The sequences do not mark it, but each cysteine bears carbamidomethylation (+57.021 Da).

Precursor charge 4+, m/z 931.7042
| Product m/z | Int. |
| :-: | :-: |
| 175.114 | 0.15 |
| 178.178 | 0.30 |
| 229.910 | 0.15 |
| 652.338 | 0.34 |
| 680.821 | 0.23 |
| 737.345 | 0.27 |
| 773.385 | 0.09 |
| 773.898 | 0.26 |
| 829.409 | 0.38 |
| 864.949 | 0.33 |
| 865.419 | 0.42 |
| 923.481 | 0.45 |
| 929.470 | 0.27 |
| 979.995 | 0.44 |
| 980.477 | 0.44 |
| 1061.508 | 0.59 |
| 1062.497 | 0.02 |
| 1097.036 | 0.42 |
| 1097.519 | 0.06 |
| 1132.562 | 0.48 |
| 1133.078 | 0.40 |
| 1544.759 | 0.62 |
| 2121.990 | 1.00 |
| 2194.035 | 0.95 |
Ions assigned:
| m/z | ion |
|---|---|
| 652.338 | y5 |
| 680.821 | y11 2+ |
| 737.345 | y12 2+ |
| 1544.759 | y13 |
| 829.409 | y14 2+ |
| 864.949 | y15 2+ |
| 929.470 | y16 2+ |
| 979.995 | y17 2+ |
| 2121.990 | y18 |
| 1061.508 | y18 2+ |
| 1097.036 | y19 2+ |
| 1132.562 | y20 2+ |
| 1062.497 | b30 3+ |
Top candidate: GNQALSAEKFDEAVAAYTEAIALDDQNHVLYSNR
Match probability: 90%
Modifications: none
Chemical formula: C161H247N45O57
Calculated mass: 3722.7812 Da
Precursor error: +1.7 ppm
Intensity explained: 60%
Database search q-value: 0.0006
Source protein: Stress-induced-phosphoprotein 1 (Stip1, Q9VPN5)
Residues: 11-44

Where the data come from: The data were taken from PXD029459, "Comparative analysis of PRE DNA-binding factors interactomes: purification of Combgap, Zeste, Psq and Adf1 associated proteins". Sample: Drosophila melanogaster. Experimental condition: strain: S2 cells; material: nuclear extract; extract: immunoprecipitation eluate. Enzymatic digestion was performed using trypsin. Run on Orbitrap Fusion Lumos.